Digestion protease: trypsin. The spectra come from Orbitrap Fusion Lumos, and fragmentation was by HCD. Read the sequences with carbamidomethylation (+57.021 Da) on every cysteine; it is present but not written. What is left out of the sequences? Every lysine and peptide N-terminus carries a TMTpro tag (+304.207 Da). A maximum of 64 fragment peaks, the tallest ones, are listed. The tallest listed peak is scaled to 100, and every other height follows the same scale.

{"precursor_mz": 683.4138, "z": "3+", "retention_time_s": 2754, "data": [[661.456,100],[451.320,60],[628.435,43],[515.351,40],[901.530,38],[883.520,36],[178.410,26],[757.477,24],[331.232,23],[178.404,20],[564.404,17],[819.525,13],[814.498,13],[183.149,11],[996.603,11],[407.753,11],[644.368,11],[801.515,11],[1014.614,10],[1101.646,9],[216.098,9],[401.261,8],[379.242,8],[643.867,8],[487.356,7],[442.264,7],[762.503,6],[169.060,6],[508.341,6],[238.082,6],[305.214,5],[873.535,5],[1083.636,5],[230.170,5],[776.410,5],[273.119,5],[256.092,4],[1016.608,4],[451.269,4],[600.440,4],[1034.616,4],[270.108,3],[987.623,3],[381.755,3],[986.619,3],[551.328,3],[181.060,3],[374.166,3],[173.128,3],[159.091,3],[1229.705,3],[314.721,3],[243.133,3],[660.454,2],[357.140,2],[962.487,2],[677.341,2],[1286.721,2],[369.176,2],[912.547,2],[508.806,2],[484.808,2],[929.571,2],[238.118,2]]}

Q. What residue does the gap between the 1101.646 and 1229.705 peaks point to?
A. Subtraction gives 128.059, which matches the residue mass of glutamine (Q) (128.059).

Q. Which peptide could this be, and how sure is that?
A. PIIEGSISQGTPIK
Conf.: 0.99
Not ruled out: none in contention

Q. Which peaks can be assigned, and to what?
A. 451.320 is y1, 564.404 is y2, 661.456 is y3, 331.232 is y3^2, 762.503 is y4, 381.755 is y4^2, 819.525 is y5, 1034.616 is y7, 515.351 is b2, 628.435 is b3, 757.477 is b4, 814.498 is b5, 901.530 is b6, 1014.614 is b7, 1101.646 is b8, 1229.705 is b9, 1286.721 is b10, 801.515 is y5-18, 401.261 is y5-18^2, 929.571 is y6-18, 1016.608 is y7-18, 508.806 is y7-18^2, 883.520 is b6-18, 996.603 is b7-18, 1083.636 is b8-18, 487.356 is a2, 600.440 is a3, 873.535 is a6, 986.619 is a7, 216.098 is SQ internal, 243.133 is IE internal, 273.119 is SQG internal, 374.166 is SQGT internal, 305.214 is cleaved tag, 987.623 is a7+i